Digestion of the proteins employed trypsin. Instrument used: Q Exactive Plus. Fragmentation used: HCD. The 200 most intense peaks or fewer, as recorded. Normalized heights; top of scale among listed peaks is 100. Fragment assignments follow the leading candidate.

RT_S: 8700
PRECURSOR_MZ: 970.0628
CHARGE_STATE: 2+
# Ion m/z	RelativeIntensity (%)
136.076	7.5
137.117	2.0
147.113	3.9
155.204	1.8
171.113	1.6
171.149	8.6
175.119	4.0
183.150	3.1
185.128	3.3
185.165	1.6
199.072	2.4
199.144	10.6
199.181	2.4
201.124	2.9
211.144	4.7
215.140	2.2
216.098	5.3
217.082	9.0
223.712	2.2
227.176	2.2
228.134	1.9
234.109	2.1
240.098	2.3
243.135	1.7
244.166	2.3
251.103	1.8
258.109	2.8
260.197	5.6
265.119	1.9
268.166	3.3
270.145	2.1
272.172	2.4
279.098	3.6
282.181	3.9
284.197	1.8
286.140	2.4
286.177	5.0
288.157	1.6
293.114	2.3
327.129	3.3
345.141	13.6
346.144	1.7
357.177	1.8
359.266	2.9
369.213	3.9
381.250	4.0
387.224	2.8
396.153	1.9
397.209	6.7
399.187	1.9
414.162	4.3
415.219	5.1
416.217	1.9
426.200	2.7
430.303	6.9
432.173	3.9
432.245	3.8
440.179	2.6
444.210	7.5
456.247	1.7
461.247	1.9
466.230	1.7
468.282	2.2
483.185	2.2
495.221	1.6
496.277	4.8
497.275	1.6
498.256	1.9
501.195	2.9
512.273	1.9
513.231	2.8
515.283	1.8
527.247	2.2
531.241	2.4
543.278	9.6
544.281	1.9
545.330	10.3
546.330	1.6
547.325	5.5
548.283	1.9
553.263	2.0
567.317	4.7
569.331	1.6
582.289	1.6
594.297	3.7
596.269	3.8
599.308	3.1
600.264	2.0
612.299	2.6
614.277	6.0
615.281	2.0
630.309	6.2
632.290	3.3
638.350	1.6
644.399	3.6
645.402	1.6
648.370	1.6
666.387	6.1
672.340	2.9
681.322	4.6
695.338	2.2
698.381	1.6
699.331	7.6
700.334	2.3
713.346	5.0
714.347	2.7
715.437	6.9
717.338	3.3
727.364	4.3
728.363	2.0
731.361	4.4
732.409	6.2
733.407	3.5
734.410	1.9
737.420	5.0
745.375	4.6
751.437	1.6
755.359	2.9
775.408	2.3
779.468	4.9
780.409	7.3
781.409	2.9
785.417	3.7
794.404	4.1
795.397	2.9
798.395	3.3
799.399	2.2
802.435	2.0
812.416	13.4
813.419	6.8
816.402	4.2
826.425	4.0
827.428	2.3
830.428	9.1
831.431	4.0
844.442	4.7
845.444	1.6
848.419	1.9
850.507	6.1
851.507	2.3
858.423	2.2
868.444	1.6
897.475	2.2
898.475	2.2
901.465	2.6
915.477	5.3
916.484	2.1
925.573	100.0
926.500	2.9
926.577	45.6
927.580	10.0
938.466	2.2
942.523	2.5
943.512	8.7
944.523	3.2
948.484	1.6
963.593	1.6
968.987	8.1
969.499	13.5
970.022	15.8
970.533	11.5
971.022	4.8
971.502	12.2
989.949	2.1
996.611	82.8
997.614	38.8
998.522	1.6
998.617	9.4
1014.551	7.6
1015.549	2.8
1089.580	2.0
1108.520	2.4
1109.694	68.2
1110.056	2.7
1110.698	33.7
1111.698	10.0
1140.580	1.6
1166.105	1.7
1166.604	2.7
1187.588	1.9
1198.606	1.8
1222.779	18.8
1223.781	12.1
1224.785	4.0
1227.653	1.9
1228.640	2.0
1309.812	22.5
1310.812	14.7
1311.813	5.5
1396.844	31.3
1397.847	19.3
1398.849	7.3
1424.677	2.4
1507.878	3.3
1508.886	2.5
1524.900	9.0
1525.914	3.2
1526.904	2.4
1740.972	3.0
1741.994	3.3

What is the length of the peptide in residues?
Its length is 19 residues.

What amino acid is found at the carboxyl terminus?
K (lysine).

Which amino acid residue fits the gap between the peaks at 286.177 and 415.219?
The interval measures 129.042 and matches glutamine (Q) with deamidation, residue mass 129.043.

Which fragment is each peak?
y1	147.113
y2	260.197
y3	359.266
y4	430.303
y5	545.330
y6	644.399
y7	715.437
y9	925.573
y10	996.611
y11	1109.694
y12	1222.779
y13	1309.812
y14	1396.844
y15	1524.900
y17	1740.972
b2	199.144
b3	286.177
b4	415.219
b5	543.278
b6	630.309
b7	717.338
b8	830.428
b9	943.512
b10	1014.551
y15-NH3	1507.878
b3-H2O	268.166
b4-H2O	397.209
b6-H2O	612.299
b7-H2O	699.331
b8-H2O	812.416
a2	171.149
a4	387.224
a5	515.283
a8	802.435
int AV	171.113
int PI-CO	183.150
int LA	185.128
int SQ(deam)-H2O	199.072
int LL-CO	199.181
int SL	201.124
int PI	211.144
int QS	216.098
int SQ(deam)	217.082
int LL	227.176
int Q(deam)Q	258.109
int SSL-H2O	270.145
int LAP	282.181
int IAV	284.197
int AVD	286.140
int SSL	288.157
int SQ(deam)Q-H2O	327.129
int SQ(deam)Q	345.141
int AVDA	357.177
int PIAV	381.250
int QSSL	416.217
int SQ(deam)QS	432.173
int VSQ(deam)Q	444.210
int PIAVD	496.277
int PIAVDA	567.317
int SQ(deam)Q+i	346.144
b5+i	544.281
y5+i	546.330
y6+i	645.402
b7-H2O+i	700.334
b8-H2O+i	813.419
b8+i	831.431
y9+i	926.577
y9+2i	927.580
b9+i	944.523
y10+i	997.614
y10+2i	998.617
b10+i	1015.549
y11+i	1110.698
y11+2i	1111.698
y12+i	1223.781
y12+2i	1224.785
y13+i	1310.812
y13+2i	1311.813
y14+i	1397.847
y14+2i	1398.849
y15-NH3+i	1508.886
y15+i	1525.914

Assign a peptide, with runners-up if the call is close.
- VVSQ(deam)QSSLLAPIAVDAVLK [99%]

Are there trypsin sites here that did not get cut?
Missed sites: 0.

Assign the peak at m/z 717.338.
The peak at m/z 717.338 is b7: the first 7 residues (VVSQQSS), charge 1+.

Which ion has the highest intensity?
The m/z 925.573 peak is y9, meaning the last 9 residues (PIAVDAVLK), charge 1+.

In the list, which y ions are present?
y1, y2, y3, y4, y5, y6, y7, y9, y10, y11, y12, y13, y14, y15 and y17.